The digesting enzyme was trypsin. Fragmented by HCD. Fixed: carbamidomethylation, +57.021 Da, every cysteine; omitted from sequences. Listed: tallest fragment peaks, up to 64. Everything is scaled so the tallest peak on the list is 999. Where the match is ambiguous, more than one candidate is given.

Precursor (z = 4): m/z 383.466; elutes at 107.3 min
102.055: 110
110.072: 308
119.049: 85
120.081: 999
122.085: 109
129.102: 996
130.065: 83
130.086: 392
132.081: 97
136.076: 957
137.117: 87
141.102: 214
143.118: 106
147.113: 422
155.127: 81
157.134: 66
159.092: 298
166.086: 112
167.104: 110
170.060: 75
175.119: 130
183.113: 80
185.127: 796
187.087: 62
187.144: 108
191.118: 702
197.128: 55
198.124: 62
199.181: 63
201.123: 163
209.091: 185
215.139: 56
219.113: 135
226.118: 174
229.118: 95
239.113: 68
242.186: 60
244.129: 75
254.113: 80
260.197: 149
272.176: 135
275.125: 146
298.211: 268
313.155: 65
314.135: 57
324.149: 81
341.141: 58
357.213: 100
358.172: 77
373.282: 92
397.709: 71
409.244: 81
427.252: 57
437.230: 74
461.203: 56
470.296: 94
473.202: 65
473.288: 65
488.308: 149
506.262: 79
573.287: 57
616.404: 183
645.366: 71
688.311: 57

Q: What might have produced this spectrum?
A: LN[Deamidated]KDNDTLKDLLK 0.95; or LNKDN[Deamidated]DTLKDLLK 0.05

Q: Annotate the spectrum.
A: 129.102 y(1)-H2O, 130.086 y(1)-NH3, 147.113 y(1), 187.144 y(3) 2+, 201.123 a(2), 229.118 b(2), 242.186 y(2)-H2O, 260.197 y(2), 357.213 b(3), 373.282 y(3), 470.296 y(4)-H2O, 473.288 y(8) 2+, 488.308 y(4), 616.404 y(5)

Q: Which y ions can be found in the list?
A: y1, y2, y3, y4, y5 and y8.

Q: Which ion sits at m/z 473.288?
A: m/z 473.288 represents y(8) 2+, namely the last 8 residues (DTLKDLLK), charge 2+.

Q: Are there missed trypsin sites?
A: The peptide has 2, after K3 and K9.